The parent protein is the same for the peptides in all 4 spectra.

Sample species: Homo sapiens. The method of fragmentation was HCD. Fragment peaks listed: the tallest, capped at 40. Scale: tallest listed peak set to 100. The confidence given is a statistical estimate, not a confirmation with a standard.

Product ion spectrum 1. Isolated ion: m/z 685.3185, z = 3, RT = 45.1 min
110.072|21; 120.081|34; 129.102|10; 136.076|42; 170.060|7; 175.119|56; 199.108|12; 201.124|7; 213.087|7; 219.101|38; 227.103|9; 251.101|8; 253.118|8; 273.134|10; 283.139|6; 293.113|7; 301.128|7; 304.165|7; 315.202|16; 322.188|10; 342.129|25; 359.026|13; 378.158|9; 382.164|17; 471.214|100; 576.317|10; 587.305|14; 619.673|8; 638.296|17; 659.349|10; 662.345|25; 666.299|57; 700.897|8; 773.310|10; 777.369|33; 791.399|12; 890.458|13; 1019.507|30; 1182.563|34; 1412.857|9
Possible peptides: {"PEDMGATAVYELDTEKER": "99%"}
Labelled peaks:
| m/z | ion |
|---|---|
| 136.08 | Imm-Y |
| 175.12 | y1 |
| 199.11 | a2 |
| 227.10 | b2 |
| 304.17 | y2 |
| 342.13 | b3 |
| 662.35 | y5 |
| 773.31 | b8 |
| 777.37 | y6 |
| 791.40 | y14++ |
| 890.46 | y7 |
| 1019.51 | y8 |
| 1182.56 | y9 |

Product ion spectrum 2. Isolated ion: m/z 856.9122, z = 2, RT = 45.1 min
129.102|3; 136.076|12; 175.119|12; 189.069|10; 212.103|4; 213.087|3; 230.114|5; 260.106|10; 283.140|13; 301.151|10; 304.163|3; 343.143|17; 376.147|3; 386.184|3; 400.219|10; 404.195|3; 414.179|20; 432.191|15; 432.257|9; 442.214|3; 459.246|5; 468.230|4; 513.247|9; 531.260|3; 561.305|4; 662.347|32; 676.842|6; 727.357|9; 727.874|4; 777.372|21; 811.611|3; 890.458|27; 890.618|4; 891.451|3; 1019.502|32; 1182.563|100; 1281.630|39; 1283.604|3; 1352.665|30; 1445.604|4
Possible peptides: {"MGATAVYELDTEKER": "99%"}
Labelled peaks:
| m/z | ion |
|---|---|
| 136.08 | Imm-Y |
| 175.12 | y1 |
| 189.07 | b2 |
| 212.10 | int GAT-H2O |
| 230.11 | int GAT |
| 260.11 | b3 |
| 301.15 | int GATA |
| 304.16 | y2 |
| 343.14 | b4-H2O |
| 404.20 | a5 |
| 414.18 | b5-H2O |
| 432.19 | b5 |
| 432.26 | y3 |
| 513.25 | b6-H2O |
| 531.26 | b6 |
| 561.31 | y4 |
| 662.35 | y5 |
| 676.84 | y11++ |
| 727.36 | y12++ |
| 777.37 | y6 |
| 890.46 | y7 |
| 1019.50 | y8 |
| 1182.56 | y9 |
| 1281.63 | y10 |
| 1352.67 | y11 |

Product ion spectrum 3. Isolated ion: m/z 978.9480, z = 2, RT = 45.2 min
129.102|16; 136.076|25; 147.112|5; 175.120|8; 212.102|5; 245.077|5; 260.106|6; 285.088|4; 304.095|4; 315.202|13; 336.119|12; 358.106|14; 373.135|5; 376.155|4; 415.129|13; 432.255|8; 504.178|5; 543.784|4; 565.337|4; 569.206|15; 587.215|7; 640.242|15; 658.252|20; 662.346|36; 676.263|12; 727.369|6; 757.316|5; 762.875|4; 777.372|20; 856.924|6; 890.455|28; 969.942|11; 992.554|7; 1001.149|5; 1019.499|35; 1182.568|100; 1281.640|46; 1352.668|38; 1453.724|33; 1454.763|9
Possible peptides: {"EDMGATAVYELDTEKER": "99%"}
Labelled peaks:
| m/z | ion |
|---|---|
| 136.08 | Imm-Y |
| 175.12 | y1 |
| 245.08 | b2 |
| 260.11 | int MGA |
| 304.10 | int DMG |
| 358.11 | b3-H2O |
| 415.13 | b4-H2O |
| 432.26 | y3 |
| 504.18 | b5 |
| 587.22 | b6-H2O |
| 658.25 | b7-H2O |
| 662.35 | y5 |
| 676.26 | b7 |
| 727.37 | y12++ |
| 757.32 | b8-H2O |
| 762.88 | y13++ |
| 777.37 | y6 |
| 856.92 | y15++ |
| 890.46 | y7 |
| 969.94 | prec-H2O++ |
| 1019.50 | y8 |
| 1182.57 | y9 |
| 1281.64 | y10 |
| 1352.67 | y11 |
| 1453.72 | y12 |

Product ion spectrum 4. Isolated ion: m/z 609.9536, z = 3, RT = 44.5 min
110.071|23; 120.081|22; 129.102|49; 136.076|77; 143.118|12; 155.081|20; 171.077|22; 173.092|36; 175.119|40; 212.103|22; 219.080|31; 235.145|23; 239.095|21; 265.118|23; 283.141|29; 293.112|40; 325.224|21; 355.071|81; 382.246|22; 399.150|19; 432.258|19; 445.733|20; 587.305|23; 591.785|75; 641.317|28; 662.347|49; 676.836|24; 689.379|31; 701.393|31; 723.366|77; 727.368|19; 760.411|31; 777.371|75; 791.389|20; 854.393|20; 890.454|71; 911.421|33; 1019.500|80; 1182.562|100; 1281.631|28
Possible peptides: {"DMGATAVYELDTEKER": "99%"}
Labelled peaks:
| m/z | ion |
|---|---|
| 136.08 | Imm-Y |
| 155.08 | int AT-H2O |
| 173.09 | int AT |
| 175.12 | y1 |
| 219.08 | a2 |
| 265.12 | int YE-CO |
| 293.11 | int YE |
| 432.26 | y3 |
| 445.73 | y7++ |
| 591.79 | y9++ |
| 641.32 | y10++ |
| 662.35 | y5 |
| 676.84 | y11++ |
| 727.37 | y12++ |
| 777.37 | y6 |
| 791.39 | y14++ |
| 890.45 | y7 |
| 1019.50 | y8 |
| 1182.56 | y9 |
| 1281.63 | y10 |

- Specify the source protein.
  E3 ubiquitin-protein ligase RNF113A (RNF113A, O15541).

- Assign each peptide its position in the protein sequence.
  PEDMGATAVYELDTEKER (111-128), EDMGATAVYELDTEKER (112-128), DMGATAVYELDTEKER (113-128), MGATAVYELDTEKER (114-128).

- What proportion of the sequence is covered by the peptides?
  Covered: 18 of 343 residues = 5%.